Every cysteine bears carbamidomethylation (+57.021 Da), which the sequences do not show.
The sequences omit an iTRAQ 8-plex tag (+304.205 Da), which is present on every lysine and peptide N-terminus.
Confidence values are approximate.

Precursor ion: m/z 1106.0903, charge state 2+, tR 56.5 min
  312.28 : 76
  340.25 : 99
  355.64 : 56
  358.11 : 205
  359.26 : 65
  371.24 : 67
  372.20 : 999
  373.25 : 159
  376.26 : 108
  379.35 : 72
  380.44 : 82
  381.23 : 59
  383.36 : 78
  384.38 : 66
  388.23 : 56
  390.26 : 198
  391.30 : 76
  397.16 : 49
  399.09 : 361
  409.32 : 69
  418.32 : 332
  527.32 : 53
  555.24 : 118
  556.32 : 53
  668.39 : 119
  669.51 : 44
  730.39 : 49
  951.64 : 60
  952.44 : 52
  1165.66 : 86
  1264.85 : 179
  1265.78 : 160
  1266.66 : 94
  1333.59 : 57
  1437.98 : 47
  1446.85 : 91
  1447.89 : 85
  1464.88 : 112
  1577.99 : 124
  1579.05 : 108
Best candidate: LHLPADDVVSIIEEVEE
Posterior probability: 99%
Mods: only the fixed ones
Calculated monoisotopic mass: 2210.1625 Da
Bonds covered: 9 of 16
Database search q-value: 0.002
Protein: Neurosecretory protein VGF (Vgf, P20156)
Protein positions: 466-482
Neutral mass: 2210.166 Da
Peptide ends: one end was not made by the enzyme
Fragment matches:
mz,ion
358.11,y3-H2O
359.26,y3-H2O 13C
376.26,y3
390.26,a1
418.32,b1
527.32,a2
555.24,b2
556.32,b2 13C
668.39,b3
669.51,b3 13C
730.39,y6-NH3
951.64,b6
1165.66,b8
1264.85,b9
1265.78,b9 13C
1446.85,b11-H2O or y13
1464.88,b11
1577.99,b12
1579.05,b12 13C

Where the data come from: The sample was obtained from Rattus rattus. Recorded for this sample: material: INS-1E insulinoma cells; strain: INS-1E. Digestion enzyme: trypsin. Setup: LTQ Orbitrap Velos, CID. Low-resolution MS/MS; allow 0.5 m/z on fragment masses.